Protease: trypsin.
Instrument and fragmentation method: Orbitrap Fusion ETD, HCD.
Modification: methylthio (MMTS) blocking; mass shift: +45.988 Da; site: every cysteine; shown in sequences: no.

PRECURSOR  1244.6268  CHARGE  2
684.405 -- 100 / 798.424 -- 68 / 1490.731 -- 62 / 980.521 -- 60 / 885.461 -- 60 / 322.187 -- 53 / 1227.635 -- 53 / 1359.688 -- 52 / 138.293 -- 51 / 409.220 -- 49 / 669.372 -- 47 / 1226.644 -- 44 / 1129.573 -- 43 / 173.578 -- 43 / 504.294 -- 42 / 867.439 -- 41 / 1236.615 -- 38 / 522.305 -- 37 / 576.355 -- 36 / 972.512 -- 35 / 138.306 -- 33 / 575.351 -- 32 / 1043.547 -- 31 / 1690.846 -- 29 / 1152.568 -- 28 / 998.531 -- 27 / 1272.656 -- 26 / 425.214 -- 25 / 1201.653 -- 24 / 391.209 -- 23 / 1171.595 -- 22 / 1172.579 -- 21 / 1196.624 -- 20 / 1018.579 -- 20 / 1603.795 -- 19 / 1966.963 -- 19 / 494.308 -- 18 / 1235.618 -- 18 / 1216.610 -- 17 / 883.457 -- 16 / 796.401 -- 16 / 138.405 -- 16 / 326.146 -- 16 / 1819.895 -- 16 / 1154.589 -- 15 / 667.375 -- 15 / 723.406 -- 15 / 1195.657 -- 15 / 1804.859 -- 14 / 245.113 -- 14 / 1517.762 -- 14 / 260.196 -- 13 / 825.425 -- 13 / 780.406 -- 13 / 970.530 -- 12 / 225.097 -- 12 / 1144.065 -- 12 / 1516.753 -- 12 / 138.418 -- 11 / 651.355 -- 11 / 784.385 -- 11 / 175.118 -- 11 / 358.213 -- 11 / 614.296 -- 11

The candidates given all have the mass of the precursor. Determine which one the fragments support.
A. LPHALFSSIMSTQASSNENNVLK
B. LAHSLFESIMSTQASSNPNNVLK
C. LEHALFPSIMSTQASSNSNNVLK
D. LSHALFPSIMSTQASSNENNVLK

Answer: B

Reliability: almost certain, 99%
Ion assignments: 225.097 [internal-HS], 260.196 [y2], 322.187 [b3], 326.146 [internal-NPN], 391.209 [b4-18], 409.220 [b4], 425.214 [internal-PNNV], 494.308 [a5], 504.294 [b5-18], 522.305 [b5], 651.355 [b6-18], 667.375 [y6-17], 669.372 [b6], 684.405 [y6], 780.406 [b7-18], 798.424 [b7], 867.439 [b8-18], 972.512 [y9], 980.521 [b9-18], 998.531 [b9], 1043.547 [y10], 1129.573 [b10], 1144.065 [y21-17^2], 1152.568 [y21^2], 1154.589 [y11-17], 1171.595 [y11], 1216.610 [b11], 1235.618 [p-18^2], 1272.656 [y12], 1359.688 [y13], 1490.731 [y14], 1516.753 [b14], 1517.762 [b14 iso1], 1603.795 [b15], 1690.846 [y16], 1804.859 [b17], 1819.895 [y17], 1966.963 [y18]